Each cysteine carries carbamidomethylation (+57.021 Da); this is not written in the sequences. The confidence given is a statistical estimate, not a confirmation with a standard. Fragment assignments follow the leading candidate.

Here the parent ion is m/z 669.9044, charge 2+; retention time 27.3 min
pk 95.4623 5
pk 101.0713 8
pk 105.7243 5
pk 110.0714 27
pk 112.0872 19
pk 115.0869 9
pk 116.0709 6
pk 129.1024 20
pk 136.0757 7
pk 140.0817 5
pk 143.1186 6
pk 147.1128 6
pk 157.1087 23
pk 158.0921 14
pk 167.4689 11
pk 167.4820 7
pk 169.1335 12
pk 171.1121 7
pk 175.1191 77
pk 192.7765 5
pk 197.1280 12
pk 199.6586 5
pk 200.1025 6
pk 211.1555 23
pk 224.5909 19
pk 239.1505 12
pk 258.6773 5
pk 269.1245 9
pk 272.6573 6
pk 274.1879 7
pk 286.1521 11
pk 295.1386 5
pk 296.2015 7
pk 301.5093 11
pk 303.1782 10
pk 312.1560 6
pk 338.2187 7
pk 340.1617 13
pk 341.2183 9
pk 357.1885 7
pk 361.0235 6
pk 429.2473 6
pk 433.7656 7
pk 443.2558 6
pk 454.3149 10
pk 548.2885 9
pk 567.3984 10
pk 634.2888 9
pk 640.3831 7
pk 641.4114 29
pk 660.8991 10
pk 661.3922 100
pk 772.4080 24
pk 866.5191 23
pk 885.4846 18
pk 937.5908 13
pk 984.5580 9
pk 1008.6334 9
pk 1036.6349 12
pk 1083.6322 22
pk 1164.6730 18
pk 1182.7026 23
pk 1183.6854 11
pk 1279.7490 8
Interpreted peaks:
y1 +R: 175.1191
y2 +Q: 303.1782
y8: 772.4080
y9 +I: 885.4846
y9^2+: 443.2558
y10 +V: 984.5580
y11 +V: 1083.6322
y12 +V: 1182.7026
b4: 454.3149
b5 +I: 567.3984
b7^2+ +GG: 341.2183
b9 +GQ: 866.5191
b9^2+: 433.7656
b11 +VA: 1036.6349
b12 +Q: 1164.6730
y1-H2O: 157.1087
y1-NH3: 158.0921
y2-NH3: 286.1521
y3-NH3: 357.1885
b2-NH3: 239.1505
b3-NH3: 338.2187
a11: 1008.6334
prec-H2O^2+: 660.8991
prec-NH3^2+: 661.3922
int(IG-CO): 143.1186
int(IG): 171.1121
int(AQ): 200.1025
Q immonium: 101.0713
R-NH3 immonium: 112.0872
Best hit: RVVVIGGGQVAQR, high or RVVVLGGGQVAQR, very low
Mass alone cannot separate the I and L versions.
Elemental formula: C57H103N21O16
Mass error: +3.8 ppm
Bond coverage: 9 of 12
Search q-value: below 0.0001
Protein: Uroporphyrinogen-III C-methyltransferase (cobA, A0ABY6I2D4)
Residues: 23-35
Residues whose order the peaks leave open: G8-Q9, V10-A11

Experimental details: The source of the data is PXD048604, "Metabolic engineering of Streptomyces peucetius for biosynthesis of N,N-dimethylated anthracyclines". Sample organism: Streptomyces peucetius subsp. caesius. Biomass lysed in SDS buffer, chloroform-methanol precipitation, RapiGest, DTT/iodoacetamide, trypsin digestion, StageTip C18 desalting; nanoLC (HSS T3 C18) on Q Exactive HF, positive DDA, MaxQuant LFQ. Digestion enzyme: trypsin. Spectra from Q Exactive HF, fragmentation method HCD.